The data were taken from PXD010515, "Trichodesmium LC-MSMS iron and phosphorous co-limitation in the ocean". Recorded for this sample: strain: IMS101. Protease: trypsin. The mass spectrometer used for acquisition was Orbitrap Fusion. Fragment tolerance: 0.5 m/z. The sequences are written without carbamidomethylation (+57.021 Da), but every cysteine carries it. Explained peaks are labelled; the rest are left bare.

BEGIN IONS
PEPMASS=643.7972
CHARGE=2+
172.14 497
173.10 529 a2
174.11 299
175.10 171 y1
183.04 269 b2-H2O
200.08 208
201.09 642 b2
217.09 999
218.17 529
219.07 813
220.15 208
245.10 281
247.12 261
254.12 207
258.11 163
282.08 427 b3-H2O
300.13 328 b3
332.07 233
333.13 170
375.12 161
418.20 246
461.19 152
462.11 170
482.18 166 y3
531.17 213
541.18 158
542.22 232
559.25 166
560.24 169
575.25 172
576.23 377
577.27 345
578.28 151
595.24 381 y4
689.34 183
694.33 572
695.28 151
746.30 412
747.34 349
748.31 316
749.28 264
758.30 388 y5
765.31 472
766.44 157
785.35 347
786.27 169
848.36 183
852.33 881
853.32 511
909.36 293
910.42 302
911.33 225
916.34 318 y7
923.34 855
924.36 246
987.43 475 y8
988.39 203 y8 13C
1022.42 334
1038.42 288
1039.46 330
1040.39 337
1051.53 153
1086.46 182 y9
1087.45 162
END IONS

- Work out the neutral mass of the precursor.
  1285.580 Da. Working: subtract the proton mass 1.00728 from the m/z, then multiply by 2.

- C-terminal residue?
  Arginine, R.

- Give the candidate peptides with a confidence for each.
  EAVASAYLCM(+15.99)R
Posterior probability: 0.99